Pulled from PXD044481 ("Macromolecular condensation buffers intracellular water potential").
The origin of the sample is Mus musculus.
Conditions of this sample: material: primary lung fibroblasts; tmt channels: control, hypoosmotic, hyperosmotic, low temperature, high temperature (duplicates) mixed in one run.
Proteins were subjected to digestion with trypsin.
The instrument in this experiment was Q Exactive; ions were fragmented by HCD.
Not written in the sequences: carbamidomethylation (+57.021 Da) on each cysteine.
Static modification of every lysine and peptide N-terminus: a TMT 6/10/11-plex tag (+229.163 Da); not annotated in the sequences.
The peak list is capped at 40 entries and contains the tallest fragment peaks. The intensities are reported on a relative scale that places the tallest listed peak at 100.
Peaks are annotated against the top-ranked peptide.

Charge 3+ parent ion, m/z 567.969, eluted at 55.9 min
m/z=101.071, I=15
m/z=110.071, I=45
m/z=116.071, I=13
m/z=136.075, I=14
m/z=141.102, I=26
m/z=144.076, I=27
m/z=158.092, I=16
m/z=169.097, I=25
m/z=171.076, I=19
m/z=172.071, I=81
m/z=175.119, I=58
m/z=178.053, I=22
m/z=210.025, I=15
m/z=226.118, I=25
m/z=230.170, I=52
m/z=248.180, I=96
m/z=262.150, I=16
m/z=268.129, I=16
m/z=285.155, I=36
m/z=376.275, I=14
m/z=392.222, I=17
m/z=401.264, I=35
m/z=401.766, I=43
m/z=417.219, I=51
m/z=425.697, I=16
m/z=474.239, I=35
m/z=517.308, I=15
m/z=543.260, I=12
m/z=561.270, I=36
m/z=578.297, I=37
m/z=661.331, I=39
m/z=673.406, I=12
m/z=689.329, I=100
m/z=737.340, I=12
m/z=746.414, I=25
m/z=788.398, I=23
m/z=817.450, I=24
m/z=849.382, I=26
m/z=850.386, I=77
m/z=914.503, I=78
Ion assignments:
b4 689.33
y8 914.50
y1 175.12
intact tag 230.17
a4 661.33
b3 561.27
b2 474.24
y6 746.41
y7 817.45
b5 788.40
y1-NH3 158.09
immonium Q 101.07
y4 517.31
b3-H2O 543.26
Candidate: EDSQVPATQTLQR (confidence 99%)
Modified residues: only the fixed ones; Molecular formula: C68[13C]4H121N20[15N]O26; Bonds covered: 8 of 12; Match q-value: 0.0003; Protein's organism: Mus musculus